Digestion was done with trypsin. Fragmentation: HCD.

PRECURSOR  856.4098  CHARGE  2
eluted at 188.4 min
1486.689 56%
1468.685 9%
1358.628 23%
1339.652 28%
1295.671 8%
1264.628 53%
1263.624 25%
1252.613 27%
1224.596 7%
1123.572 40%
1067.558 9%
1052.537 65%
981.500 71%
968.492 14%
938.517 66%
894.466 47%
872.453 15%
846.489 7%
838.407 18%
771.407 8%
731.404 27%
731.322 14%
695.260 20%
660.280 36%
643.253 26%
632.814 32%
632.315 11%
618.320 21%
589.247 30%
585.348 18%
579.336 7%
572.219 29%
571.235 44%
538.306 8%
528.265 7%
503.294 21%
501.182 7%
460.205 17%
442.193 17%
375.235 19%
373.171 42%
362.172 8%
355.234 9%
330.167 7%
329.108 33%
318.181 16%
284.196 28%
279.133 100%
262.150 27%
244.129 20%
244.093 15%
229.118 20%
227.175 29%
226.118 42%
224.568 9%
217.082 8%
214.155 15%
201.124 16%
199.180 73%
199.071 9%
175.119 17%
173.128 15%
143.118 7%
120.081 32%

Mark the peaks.
175.119 y1 +R, 262.150 y2 +S, 375.235 y3 +I, 503.294 y4 +Q, 618.320 y5 +D, 731.404 y6 +L, 894.466 y7 +Y, 981.500 y8 +S, 1052.537 y9 +A, 1123.572 y10 +A, 1252.613 y11 +E, 1339.652 y12 +S, 1468.685 y13 +E, 244.129 b2 +[Carbamyl]-TV, 373.171 b3 +E, 460.205 b4 +S, 589.247 b5 +E, 660.280 b6 +A, 731.322 b7 +A, 226.118 b2-H2O, 442.193 b4-H2O, 571.235 b5-H2O, 173.128 internal IS-CO, 199.071 internal ES-H2O, 201.124 internal IS, 217.082 internal ES, 229.118 internal VE, 244.093 internal DQ

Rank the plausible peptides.
[Carbamyl]-TVESEAASYLDQISR
Posterior probability: 99%
Other possibilities: none